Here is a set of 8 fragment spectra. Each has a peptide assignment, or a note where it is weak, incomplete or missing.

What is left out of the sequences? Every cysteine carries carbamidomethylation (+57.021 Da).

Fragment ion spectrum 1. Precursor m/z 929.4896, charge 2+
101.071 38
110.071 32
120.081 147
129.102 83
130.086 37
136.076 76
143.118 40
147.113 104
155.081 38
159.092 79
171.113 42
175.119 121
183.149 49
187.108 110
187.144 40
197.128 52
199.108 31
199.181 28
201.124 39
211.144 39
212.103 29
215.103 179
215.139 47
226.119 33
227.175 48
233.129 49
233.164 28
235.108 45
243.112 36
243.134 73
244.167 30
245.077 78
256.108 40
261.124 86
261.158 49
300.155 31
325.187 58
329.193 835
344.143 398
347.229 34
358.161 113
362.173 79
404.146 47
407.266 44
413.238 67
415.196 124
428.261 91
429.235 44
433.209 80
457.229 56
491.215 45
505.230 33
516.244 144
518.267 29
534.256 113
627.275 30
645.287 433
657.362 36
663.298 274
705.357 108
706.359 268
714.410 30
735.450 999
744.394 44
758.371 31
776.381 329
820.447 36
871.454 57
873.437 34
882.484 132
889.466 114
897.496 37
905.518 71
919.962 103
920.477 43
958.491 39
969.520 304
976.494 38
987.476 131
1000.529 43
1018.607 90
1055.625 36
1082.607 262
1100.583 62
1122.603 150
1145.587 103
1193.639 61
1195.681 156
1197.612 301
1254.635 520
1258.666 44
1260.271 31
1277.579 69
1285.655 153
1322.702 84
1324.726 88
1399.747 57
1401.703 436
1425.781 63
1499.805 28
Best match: [Acetyl]-AFTATEILSM[Oxidation]PPLVPGR, probability 80%; or other, probability 20%
Identified fragments: 175.119 = y1 +R; 329.193 = y3 +PG; 428.261 = y4 +V; 735.450 = y7 +PPL; 882.484 = y8 +M[Oxidation]; 969.520 = y9 +S; 1082.607 = y10 +L; 1195.681 = y11 +I; 1324.726 = y12 +E; 1425.781 = y13 +T; 261.124 = b2 +[Acetyl]-AF; 362.173 = b3 +T; 433.209 = b4 +A; 534.256 = b5 +T; 663.298 = b6 +E; 776.381 = b7 +I; 889.466 = b8 +L; 976.494 = b9 +S; 905.518 = y9-CH4SO; 1018.607 = y10-CH4SO; 243.112 = b2-H2O; 415.196 = b4-H2O; 516.244 = b5-H2O; 645.287 = b6-H2O; 758.371 = b7-H2O; 871.454 = b8-H2O; 958.491 = b9-H2O; 233.129 = a2; 897.496 = parent-CH4SO^2+; 920.477 = parent-H2O^2+; 155.081 = internal PG; 183.149 = internal PL-CO; 197.128 = internal VP; 199.181 = internal IL-CO; 201.124 = internal LS; 211.144 = internal PL; 215.139 = internal EI-CO; 227.175 = internal IL; 243.134 = internal EI; 407.266 = internal PPLV; 120.081 = immonium F

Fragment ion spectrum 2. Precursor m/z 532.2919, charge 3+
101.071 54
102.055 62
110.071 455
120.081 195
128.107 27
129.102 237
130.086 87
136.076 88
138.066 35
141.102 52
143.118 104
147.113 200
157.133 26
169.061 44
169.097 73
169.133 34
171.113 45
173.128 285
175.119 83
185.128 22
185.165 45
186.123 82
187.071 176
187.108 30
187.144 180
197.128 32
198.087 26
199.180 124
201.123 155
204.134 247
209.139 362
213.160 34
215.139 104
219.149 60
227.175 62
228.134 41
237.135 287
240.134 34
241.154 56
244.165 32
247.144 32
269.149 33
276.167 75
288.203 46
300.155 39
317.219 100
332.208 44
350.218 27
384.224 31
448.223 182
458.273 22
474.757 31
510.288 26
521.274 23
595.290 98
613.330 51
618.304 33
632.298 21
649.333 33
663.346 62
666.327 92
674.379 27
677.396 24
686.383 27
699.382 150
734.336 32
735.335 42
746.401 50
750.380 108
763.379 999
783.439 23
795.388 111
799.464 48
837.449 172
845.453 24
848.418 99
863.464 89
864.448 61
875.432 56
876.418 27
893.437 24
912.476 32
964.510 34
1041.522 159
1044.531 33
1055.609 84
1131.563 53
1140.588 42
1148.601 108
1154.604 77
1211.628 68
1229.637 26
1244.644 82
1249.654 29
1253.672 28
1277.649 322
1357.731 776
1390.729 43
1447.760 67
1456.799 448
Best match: LIHYKQHVEELGK via the M+1 peak, probability 70%; or LIHYKQ[Deamidated]HVEELGK, probability 20%
Identified fragments (best match): 147.113 = y1 +K; 204.134 = y2 +G; 317.219 = y3 +L; 674.379 = y6 +VEE; 227.175 = b2 +LI; 783.439 = b6; 510.288 = b8^2+ +HV; 1148.601 = b9 +E; 1277.649 = b10 +E; 1390.729 = b11 +L; 1447.760 = b12 +G; 129.102 = y1-H2O; 130.086 = y1-NH3; 186.123 = y2-H2O; 187.108 = y2-NH3; 199.180 = a2; 1249.654 = a10; 101.071 = immonium Q; 102.055 = immonium E; 110.071 = immonium H; 136.076 = immonium Y

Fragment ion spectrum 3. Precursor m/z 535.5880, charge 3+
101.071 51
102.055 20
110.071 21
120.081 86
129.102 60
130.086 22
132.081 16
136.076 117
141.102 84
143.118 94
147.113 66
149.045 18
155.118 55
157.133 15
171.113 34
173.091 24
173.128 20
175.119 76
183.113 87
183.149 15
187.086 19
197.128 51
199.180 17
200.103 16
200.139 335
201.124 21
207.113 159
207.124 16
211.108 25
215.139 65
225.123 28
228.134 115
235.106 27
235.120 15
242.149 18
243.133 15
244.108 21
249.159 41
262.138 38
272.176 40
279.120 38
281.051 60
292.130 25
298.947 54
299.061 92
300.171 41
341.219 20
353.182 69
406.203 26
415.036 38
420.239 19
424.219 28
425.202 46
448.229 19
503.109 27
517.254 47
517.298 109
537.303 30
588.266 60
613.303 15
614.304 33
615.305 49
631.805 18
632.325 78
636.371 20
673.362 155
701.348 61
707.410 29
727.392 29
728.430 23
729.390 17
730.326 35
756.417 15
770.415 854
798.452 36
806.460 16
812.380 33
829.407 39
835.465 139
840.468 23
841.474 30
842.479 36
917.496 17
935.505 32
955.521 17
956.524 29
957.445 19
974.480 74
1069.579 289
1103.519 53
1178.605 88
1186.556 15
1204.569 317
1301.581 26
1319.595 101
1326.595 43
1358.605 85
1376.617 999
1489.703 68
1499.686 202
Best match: NLGDTENIDDWRR via the M+1 peak, probability 99%
Elemental formula: C66H102N22O25 | Theoretical neutral mass: 1602.7386 Da
Identified fragments: 175.119 = y1 +R; 517.298 = y3 +WR; 632.325 = y4 +D; 974.480 = y7 +NID; 1103.519 = y8 +E; 1204.569 = y9 +T; 1319.595 = y10 +D; 1376.617 = y11 +G; 1489.703 = y12 +L; 228.134 = b2 +NL; 615.305 = y4-NH3; 730.326 = y5-NH3; 957.445 = y7-NH3; 1186.556 = y9-H2O; 1301.581 = y10-H2O; 1358.605 = y11-H2O; 211.108 = b2-NH3; 200.139 = a2; 102.055 = immonium E

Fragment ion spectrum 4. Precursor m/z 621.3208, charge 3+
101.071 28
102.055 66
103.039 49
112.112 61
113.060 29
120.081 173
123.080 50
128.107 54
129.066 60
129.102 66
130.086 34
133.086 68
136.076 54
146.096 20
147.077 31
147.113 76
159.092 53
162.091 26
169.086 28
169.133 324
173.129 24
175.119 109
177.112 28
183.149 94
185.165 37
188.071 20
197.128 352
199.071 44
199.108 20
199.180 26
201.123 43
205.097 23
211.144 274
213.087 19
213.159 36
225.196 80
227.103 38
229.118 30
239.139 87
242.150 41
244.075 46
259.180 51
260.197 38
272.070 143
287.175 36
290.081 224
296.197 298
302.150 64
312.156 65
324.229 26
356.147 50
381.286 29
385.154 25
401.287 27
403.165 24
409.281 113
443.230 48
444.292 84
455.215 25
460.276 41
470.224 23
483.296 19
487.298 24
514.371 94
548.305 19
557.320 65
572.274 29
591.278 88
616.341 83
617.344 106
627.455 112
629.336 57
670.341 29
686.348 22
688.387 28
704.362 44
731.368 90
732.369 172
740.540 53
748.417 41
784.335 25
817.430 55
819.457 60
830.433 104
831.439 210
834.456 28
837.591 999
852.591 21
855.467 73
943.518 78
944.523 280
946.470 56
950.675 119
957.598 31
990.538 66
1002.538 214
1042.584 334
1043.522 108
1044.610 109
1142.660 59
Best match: LDFSEILPEEVEAELK via the M+1 peak, probability 90%
Elemental formula: C84H133N17O30 | Theoretical neutral mass: 1859.9404 Da
Identified fragments: 147.113 = y1 +K; 260.197 = y2 +L; 460.276 = y4 +AE; 688.387 = y6 +VE; 817.430 = y7 +E; 946.470 = y8 +E; 1043.522 = y9 +P; 229.118 = b2 +LD; 129.102 = y1-H2O; 130.086 = y1-NH3; 201.123 = a2; 102.055 = immonium E; 120.081 = immonium F

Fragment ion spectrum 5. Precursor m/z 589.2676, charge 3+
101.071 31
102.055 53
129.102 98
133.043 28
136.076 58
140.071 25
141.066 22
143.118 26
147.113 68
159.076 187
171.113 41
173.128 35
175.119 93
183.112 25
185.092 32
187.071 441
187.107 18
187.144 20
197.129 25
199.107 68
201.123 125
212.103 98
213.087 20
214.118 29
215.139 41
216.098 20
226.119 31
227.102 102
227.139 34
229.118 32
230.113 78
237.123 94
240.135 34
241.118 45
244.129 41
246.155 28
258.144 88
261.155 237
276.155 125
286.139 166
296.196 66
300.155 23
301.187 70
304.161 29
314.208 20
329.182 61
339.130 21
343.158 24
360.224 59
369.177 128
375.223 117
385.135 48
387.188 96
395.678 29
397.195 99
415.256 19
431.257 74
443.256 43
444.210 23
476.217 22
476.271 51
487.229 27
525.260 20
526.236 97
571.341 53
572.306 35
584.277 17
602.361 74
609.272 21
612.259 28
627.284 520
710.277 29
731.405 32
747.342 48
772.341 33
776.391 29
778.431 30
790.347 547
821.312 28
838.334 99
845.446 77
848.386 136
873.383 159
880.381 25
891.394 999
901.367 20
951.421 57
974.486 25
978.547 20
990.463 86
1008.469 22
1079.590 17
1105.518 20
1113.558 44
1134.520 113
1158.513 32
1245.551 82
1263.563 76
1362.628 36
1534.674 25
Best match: QTGDVECENEGLKER via the M+2 peak, probability 90%
Elemental formula: C69H114N22O30S | Theoretical neutral mass: 1762.7792 Da
Identified fragments: 175.119 = y1 +R; 304.161 = y2 +E; 602.361 = y5 +GLK; 731.405 = y6 +E; 845.446 = y7 +N; 974.486 = y8 +E; 1134.520 = y9 +C; 1263.563 = y10 +E; 1362.628 = y11 +V; 1534.674 = y13 +GD; 230.113 = b2 +QT; 1245.551 = y10-H2O; 212.103 = b2-H2O; 213.087 = b2-NH3; 385.135 = b4-NH3; 612.259 = b6-H2O; 101.071 = a1; 102.055 = immonium E; 133.043 = immonium C(cam)

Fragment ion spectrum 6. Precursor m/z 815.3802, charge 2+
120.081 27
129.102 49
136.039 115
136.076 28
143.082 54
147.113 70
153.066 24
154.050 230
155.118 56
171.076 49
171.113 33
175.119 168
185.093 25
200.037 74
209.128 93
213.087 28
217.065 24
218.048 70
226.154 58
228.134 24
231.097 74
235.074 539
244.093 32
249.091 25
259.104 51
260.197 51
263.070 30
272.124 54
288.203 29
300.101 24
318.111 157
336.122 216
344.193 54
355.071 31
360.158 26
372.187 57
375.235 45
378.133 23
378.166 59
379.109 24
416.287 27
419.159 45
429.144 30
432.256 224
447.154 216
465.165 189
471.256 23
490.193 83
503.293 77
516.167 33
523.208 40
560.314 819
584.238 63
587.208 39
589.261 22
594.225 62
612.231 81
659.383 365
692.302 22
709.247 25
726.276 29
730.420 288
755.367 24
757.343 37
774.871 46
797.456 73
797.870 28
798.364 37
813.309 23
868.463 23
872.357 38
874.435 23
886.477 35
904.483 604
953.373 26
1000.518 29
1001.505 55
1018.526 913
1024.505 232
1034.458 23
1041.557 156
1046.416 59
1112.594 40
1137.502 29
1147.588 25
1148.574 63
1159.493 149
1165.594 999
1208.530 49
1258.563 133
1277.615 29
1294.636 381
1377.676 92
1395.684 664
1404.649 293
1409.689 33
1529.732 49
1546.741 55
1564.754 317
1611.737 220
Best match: not identified

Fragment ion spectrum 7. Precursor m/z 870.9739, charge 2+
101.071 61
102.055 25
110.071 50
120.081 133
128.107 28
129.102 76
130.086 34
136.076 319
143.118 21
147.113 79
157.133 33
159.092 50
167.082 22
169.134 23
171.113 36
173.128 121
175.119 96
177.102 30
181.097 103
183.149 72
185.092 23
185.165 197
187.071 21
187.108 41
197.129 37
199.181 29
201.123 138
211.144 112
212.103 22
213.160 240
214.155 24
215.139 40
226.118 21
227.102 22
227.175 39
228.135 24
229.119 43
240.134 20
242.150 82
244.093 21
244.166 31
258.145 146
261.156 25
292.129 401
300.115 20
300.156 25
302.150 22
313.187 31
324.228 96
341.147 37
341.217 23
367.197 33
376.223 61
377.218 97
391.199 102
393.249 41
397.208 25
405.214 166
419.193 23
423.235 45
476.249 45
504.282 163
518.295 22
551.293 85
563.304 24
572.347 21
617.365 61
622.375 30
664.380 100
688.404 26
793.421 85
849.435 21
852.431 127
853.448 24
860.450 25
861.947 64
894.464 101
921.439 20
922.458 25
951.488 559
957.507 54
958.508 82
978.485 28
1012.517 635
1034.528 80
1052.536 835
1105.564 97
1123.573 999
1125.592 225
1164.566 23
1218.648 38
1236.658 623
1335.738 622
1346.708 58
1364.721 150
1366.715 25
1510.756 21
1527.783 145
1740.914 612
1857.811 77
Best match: LVYQLATGTEIQFTR via the M+1 peak, probability 99%
Elemental formula: C79H126N20O24 | Theoretical neutral mass: 1738.9254 Da
Identified fragments: 175.119 = y1 +R; 423.235 = y3 +FT; 551.293 = y4 +Q; 664.380 = y5 +I; 793.421 = y6 +E; 894.464 = y7 +T; 951.488 = y8 +G; 476.249 = y8^2+; 1052.536 = y9 +T; 1123.573 = y10 +A; 1236.658 = y11 +L; 1364.721 = y12 +Q; 1527.783 = y13 +Y; 213.160 = b2 +LV; 376.223 = b3 +Y; 504.282 = b4 +Q; 617.365 = b5 +L; 688.404 = b6 +A; 1034.528 = y9-H2O; 1105.564 = y10-H2O; 1218.648 = y11-H2O; 1346.708 = y12-H2O; 1510.756 = y13-NH3; 185.165 = a2; 214.155 = internal QL-CO; 242.150 = internal QL; 292.129 = internal YQ; 313.187 = internal QLA; 391.199 = internal VYQ; 405.214 = internal YQL; 101.071 = immonium Q; 102.055 = immonium E; 120.081 = immonium F; 136.076 = immonium Y

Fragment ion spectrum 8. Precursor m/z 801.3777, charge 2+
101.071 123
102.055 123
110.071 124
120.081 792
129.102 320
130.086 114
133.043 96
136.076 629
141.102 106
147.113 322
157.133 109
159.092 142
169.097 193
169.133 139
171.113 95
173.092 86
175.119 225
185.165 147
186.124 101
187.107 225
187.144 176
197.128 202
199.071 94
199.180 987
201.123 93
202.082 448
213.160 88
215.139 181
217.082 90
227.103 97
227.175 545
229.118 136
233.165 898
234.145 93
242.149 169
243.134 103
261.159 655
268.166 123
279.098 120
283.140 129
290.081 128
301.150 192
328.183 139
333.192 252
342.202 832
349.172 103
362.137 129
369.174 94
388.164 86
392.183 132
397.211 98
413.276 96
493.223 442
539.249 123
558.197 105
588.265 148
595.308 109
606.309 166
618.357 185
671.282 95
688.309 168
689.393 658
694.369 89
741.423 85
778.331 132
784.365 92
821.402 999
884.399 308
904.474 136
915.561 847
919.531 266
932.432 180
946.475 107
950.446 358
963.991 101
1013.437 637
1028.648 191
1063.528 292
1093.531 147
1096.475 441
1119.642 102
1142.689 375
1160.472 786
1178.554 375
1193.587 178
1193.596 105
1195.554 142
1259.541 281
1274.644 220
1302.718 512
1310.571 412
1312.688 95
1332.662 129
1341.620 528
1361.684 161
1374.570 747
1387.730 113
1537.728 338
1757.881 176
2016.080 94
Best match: LLDVM[Oxidation]EDYLCWK via the M+1 peak, probability 99%
Elemental formula: C72H109N15O22S2 | Theoretical neutral mass: 1599.7313 Da
Identified fragments: 147.113 = y1 +K; 333.192 = y2 +W; 493.223 = y3 +C; 606.309 = y4 +L; 884.399 = y6 +DY; 1013.437 = y7 +E; 1160.472 = y8 +M[Oxidation]; 1259.541 = y9 +V; 1374.570 = y10 +D; 227.175 = b2 +LL; 342.202 = b3 +D; 129.102 = y1-H2O; 130.086 = y1-NH3; 1096.475 = y8-CH4SO; 1310.571 = y10-CH4SO; 199.180 = a2; 362.137 = internal DVM[Oxidation]; 392.183 = internal DYL; 102.055 = immonium E; 133.043 = immonium C(cam); 136.076 = immonium Y; 159.092 = immonium W

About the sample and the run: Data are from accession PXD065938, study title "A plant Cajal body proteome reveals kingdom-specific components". Source organism: Nicotiana benthamiana. Protein digestion was performed with trypsin. Fragment peaks have been charge-reduced to 1+ wherever their charge could be determined.